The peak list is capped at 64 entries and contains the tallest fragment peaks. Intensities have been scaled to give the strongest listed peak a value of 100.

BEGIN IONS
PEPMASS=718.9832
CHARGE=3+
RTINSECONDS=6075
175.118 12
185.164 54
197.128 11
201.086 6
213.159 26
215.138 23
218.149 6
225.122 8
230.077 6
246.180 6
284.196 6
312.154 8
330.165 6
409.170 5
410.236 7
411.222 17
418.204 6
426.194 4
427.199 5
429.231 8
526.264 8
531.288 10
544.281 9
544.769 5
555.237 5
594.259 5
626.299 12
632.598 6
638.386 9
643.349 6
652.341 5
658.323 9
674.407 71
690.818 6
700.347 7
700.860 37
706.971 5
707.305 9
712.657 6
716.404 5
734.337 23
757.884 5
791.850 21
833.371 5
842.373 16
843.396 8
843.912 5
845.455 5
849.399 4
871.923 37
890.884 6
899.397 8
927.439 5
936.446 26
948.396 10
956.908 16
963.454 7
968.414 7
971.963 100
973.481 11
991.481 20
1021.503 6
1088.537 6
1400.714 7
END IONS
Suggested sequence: ELDNTDSEYDQEK[+57.0215]LNER - high, 90%
Chemical formula: C87H135N25O39
Error: -3.3 ppm
Cleavages seen: 12 of 16
Measured neutral mass: 2153.928 Da
Order taken from the database: E1-L2, D10-E12, N15-E16
Assignments: 175.118 is y1; 215.138 is a2; 225.122 is b2-H2O; 330.165 is a3; 418.204 is y3; 531.288 is y4; 544.769 is y8++; 555.237 is b5-H2O; 626.299 is y9++; 690.818 is y10++; 716.404 is y5; 734.337 is y11++; 791.850 is y12++; 833.371 is y13-H2O++; 842.373 is y13++; 890.884 is y14-NH3++; 899.397 is y14++; 948.396 is y15-NH3++; 956.908 is y15++; 1088.537 is y8

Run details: Sample details: organism: Synechococcus; treatment: cyanophage infection. Digestion: trypsin. Note that the data were acquired on Q Exactive with HCD fragmentation.